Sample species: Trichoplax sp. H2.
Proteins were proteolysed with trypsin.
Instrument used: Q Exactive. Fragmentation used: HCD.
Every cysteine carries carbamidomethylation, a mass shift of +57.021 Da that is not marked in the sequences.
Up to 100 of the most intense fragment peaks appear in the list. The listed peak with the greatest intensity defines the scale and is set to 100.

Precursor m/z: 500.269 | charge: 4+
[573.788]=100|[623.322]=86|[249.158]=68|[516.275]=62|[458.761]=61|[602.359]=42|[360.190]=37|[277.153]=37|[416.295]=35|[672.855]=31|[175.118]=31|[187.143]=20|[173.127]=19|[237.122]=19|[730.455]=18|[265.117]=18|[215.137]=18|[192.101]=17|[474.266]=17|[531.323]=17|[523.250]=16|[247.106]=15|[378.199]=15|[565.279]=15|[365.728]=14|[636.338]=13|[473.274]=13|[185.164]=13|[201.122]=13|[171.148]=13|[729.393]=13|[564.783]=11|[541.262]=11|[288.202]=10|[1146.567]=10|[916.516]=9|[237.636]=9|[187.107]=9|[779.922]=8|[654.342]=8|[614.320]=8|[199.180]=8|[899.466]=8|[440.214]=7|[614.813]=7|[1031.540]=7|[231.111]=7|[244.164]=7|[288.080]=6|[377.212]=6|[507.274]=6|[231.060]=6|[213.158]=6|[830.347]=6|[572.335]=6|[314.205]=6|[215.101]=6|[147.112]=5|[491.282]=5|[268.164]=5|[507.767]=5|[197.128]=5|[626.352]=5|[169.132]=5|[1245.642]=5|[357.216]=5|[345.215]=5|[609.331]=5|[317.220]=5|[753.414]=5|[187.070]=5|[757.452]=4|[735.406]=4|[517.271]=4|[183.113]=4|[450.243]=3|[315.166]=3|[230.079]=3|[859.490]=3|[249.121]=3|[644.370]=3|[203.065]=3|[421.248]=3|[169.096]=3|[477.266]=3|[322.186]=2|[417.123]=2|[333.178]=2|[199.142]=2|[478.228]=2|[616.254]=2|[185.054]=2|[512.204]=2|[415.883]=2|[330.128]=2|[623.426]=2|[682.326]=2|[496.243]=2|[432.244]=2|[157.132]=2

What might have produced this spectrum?
YLYTLVVDDGEKADKLR, 0.99

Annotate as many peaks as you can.
171.15 VV-CO internal
175.12 y1
185.16 LV-CO internal
187.07 GE internal
187.11 VD-CO internal
187.14 TL-CO internal
197.13 TL-H2O internal
199.14 VV internal
203.07 DD-CO internal
213.16 LV internal
215.10 VD internal
215.14 TL internal
231.06 DD internal
237.12 YT-CO internal
247.11 YT-H2O internal
249.16 a2
265.12 YT internal
277.15 b2
288.08 DDG internal
288.20 y2
314.21 TLV internal
315.17 GEK internal
330.13 VDD internal
357.22 y6-NH3(2+)
360.19 LYT-H2O internal
365.73 y6(2+)
378.20 LYT internal
415.88 y11(3+)
416.30 y3
417.12 DDGE internal
421.25 y7-H2O(2+)
440.21 b3
458.76 y8(2+)
477.27 YTLV internal
491.28 LYTL internal
507.27 y9-H2O(2+)
516.28 y9(2+)
523.25 b4-H2O
531.32 y4
541.26 b4
564.78 y10-H2O(2+)
565.28 y10-NH3(2+)
573.79 y10(2+)
602.36 y5
614.32 y11-H2O(2+)
614.81 y11-NH3(2+)
623.32 y11(2+)
626.35 a5
636.34 b5-H2O
654.34 b5
672.86 y12(2+)
729.39 y13(2+)
730.46 y6
735.41 b6-H2O
753.41 b6
779.92 y14(2+)
859.49 y7
916.52 y8
1031.54 y9
1146.57 y10
1245.64 y11

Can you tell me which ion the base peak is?
Identity of m/z 573.788: y10(2+) - the last 10 residues (DDGEKADKLR), charge 2+.

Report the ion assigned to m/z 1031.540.
mz=1031.540; ion=y9; description=the last 9 residues (DGEKADKLR), charge 1+